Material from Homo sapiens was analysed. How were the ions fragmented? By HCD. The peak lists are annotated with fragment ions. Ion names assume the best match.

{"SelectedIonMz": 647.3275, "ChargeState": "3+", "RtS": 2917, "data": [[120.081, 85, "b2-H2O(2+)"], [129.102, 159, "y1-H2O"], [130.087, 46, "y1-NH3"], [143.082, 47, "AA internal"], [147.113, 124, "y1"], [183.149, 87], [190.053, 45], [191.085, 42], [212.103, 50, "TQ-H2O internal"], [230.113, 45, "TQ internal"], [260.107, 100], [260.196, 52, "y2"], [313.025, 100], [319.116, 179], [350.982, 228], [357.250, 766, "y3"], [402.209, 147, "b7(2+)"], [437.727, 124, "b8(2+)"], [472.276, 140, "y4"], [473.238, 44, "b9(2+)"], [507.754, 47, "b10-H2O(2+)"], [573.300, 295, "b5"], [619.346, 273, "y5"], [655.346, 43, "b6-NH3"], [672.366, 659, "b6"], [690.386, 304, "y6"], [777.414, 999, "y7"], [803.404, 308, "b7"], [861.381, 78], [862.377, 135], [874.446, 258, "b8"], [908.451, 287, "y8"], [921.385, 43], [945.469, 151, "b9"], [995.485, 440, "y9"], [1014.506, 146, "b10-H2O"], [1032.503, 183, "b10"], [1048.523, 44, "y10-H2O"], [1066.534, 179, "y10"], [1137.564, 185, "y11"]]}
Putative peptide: KQSTQVMAASMSAFDPLK
Confidence: very strong, 99%
Other contenders: none
Mods: none | Formula: C83H138N22O27S2 | Precursor mass error: +3.3 ppm | Backbone bonds with an ion: 13 of 17 | Protein match: Protein TFG (TFG, Q92734) | Protein positions: 155-172 | Observed mass: 1938.961 Da | Order taken from the database: K1-Q5